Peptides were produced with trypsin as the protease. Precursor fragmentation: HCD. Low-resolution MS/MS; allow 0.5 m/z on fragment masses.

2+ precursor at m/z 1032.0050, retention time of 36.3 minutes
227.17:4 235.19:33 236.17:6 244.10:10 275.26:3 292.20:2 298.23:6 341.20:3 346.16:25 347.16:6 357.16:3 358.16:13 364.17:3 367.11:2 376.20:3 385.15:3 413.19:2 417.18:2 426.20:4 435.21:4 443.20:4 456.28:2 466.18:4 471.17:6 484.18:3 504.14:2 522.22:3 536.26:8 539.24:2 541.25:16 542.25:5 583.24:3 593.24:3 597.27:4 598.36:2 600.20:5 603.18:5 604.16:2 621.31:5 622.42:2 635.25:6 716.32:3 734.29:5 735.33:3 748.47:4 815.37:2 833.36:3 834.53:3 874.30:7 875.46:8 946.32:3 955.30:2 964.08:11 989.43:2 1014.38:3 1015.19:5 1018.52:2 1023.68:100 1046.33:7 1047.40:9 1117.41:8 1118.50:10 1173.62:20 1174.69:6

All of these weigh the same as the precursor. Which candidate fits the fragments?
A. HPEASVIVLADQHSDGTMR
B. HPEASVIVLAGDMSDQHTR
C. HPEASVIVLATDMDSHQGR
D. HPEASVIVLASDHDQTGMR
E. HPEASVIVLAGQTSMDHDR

B
Matching b and y ions: 11 for A, 15 for B, 12 for C, 11 for D and 13 for E.

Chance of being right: 99%
Labelled peaks: b2 (235.19); b3-H2O (346.16); b3 (364.17); y3 (413.19); b4-H2O (417.18); b4 (435.21); b5-H2O (504.14); b5 (522.22); y4 (541.25); y4 13C (542.25); a6 (593.24); b6-H2O (603.18); b6-H2O 13C (604.16); b6 (621.31); b6 13C (622.42); b7-H2O (716.32); b7 (734.29); b7 13C (735.33); b8-H2O (815.37); b8 (833.36); y7 (874.30); y8 (989.43); y9 (1046.33); y10 (1117.41)